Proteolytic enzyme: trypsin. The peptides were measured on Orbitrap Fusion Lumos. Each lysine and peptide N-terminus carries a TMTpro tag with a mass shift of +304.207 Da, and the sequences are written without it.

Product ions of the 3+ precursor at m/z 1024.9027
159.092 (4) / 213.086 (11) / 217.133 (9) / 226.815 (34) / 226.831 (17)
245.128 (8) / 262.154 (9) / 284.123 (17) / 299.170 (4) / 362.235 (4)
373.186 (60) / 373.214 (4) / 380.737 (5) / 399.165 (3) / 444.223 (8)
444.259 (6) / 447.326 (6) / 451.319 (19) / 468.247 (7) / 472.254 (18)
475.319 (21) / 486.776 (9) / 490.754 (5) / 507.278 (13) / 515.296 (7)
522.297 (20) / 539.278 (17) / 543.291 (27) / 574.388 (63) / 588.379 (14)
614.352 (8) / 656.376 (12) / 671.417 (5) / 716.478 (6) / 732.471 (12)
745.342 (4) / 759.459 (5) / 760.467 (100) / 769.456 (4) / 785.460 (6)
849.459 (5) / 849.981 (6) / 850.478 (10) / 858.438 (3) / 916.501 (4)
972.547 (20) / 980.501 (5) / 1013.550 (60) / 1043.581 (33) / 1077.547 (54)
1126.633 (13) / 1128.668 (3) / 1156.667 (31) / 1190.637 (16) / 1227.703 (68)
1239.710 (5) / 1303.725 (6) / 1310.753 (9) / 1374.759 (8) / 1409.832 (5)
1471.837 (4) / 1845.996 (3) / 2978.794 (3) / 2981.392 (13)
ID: GIVWPDAIAPFQVAILPMNM[Oxidation]HK
Assignment confidence: almost certain
Mods: oxidation on M20
Mass error: -2.8 ppm
Explained intensity: 82%
Bonds covered: 17 of 21
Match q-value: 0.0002
Assigned peaks:
m/z 451.319: y1
m/z 588.379: y2
m/z 849.459: y4
m/z 980.501: y5
m/z 490.754: y5++
m/z 1077.547: y6
m/z 539.278: y6++
m/z 1190.637: y7
m/z 1303.725: y8
m/z 1374.759: y9
m/z 1845.996: y13
m/z 362.235: b1
m/z 475.319: b2
m/z 574.388: b3
m/z 760.467: b4
m/z 972.547: b6
m/z 1043.581: b7
m/z 1156.667: b8
m/z 1227.703: b9
m/z 1471.837: b11
m/z 671.417: y3-CH4SO
m/z 785.460: y4-CH4SO
m/z 916.501: y5-CH4SO
m/z 1013.550: y6-CH4SO
m/z 507.278: y6-CH4SO++
m/z 1126.633: y7-CH4SO
m/z 1310.753: y9-CH4SO
m/z 1409.832: y10-CH4SO
m/z 447.326: a2
m/z 732.471: a4
m/z 1128.668: a8
m/z 213.086: PD internal
m/z 217.133: PF-CO internal
m/z 245.128: PF internal
m/z 284.123: PDA internal
m/z 299.170: QVA internal
m/z 373.186: PFQ internal
m/z 399.165: WPD internal
m/z 444.223: APFQ internal
m/z 468.247: PDAIA internal
m/z 472.254: PFQV internal
m/z 543.291: PFQVA internal
m/z 656.376: PFQVAI internal
m/z 159.092: immonium W